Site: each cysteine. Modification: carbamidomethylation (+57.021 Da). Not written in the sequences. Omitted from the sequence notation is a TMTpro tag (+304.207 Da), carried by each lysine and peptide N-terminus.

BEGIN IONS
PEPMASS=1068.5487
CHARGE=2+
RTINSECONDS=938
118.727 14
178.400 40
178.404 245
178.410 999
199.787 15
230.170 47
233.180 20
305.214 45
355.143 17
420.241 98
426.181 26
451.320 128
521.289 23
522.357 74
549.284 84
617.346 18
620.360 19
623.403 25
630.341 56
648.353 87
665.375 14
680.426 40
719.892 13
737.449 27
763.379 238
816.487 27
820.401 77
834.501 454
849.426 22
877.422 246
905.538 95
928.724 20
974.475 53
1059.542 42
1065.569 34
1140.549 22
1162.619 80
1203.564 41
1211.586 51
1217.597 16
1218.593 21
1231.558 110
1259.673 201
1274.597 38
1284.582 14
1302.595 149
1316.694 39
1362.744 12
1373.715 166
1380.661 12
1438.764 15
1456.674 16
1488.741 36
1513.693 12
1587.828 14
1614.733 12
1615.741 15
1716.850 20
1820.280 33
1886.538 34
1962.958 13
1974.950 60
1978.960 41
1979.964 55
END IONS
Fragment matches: 305.214 is cleaved tag; 355.143 is int PPC; 420.241 is b1; 426.181 is int PPCA; 451.320 is y1; 521.289 is a2; 522.357 is y2; 549.284 is b2; 620.360 is a3; 623.403 is y3; 630.341 is y10++; 648.353 is b3; 680.426 is y4; 737.449 is y5; 763.379 is b4; 816.487 is y6-H2O; 820.401 is b5; 834.501 is y6; 849.426 is a6; 877.422 is b6; 905.538 is y7; 974.475 is b7; 1059.542 is precursor-H2O++; 1065.569 is y8; 1162.619 is y9; 1203.564 is a9; 1231.558 is b9; 1259.673 is y10; 1274.597 is a10; 1284.582 is b10-H2O; 1302.595 is b10; 1316.694 is y11; 1373.715 is y12; 1456.674 is b12; 1488.741 is y13; 1513.693 is b13; 1614.733 is b14; 1615.741 is b14 isotope; 1716.850 is y15
Rank 1: DEVDGGPPCAPGGTAK
Match probability: 0.99
Modifications: only the fixed ones | Monoisotopic mass: 2135.0814 Da | Error: +0.7 ppm | Share of listed intensity explained: 62% | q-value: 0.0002 | Organism: Homo sapiens | Residues the ladder does not order: none

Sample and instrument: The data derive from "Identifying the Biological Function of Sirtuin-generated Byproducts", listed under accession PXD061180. Organism: Homo sapiens. Recorded for this sample: strain: HCT116; material: cell lysate; extract: soluble fraction after 48-58 °C heat gradient; multiplexed treatments: water control, O-acetyl-ADP-ribose, ADP-ribose, nicotinamide, NAD, AMP (1 mM each). Digestion of the proteins employed trypsin. For these measurements the instrument was Orbitrap Fusion Lumos and fragmentation was done by HCD.